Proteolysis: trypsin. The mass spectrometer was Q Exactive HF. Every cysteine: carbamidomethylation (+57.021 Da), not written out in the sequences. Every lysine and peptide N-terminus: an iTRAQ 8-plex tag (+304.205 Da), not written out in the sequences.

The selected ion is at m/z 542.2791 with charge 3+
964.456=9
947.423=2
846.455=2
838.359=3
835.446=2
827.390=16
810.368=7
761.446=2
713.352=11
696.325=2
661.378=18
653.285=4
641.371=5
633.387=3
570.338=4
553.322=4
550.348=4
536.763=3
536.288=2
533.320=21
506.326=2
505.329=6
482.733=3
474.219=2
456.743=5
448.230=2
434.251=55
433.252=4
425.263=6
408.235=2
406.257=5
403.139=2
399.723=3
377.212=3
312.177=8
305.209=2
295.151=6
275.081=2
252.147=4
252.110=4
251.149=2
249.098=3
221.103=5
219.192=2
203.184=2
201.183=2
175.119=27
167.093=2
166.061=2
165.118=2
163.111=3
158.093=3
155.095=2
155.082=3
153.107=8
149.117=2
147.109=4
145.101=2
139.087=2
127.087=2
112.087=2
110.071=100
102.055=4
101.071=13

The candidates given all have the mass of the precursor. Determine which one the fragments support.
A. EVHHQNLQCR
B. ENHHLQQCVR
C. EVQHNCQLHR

EVQHNCQLHR, option C. The counts of b and y ions that match are 3 for A, 2 for B and 14 for C.

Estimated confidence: 99%
Interpreted peaks:
- imm(Q), 101.071
- imm(E), 102.055
- imm(H), 110.071
- imm(R-17), 112.087
- y1-17, 158.093
- y1, 175.119
- int LH, 251.149
- int HN, 252.110
- int NC, 275.081
- y2-17, 295.151
- y2, 312.177
- b4^2+, 399.723
- int NCQ, 403.139
- a1, 406.257
- y3-17, 408.235
- y3, 425.263
- b1, 434.251
- b5-17^2+, 448.230
- b5^2+, 456.743
- y7-17^2+, 474.219
- y7^2+, 482.733
- a2, 505.329
- b2, 533.320
- y4-17, 536.288
- b6^2+, 536.763
- y4, 553.322
- a3, 633.387
- b3, 661.378
- y5-17, 696.325
- y5, 713.352
- y6-17, 810.368
- y6, 827.390
- y7-17, 947.423
- y7, 964.456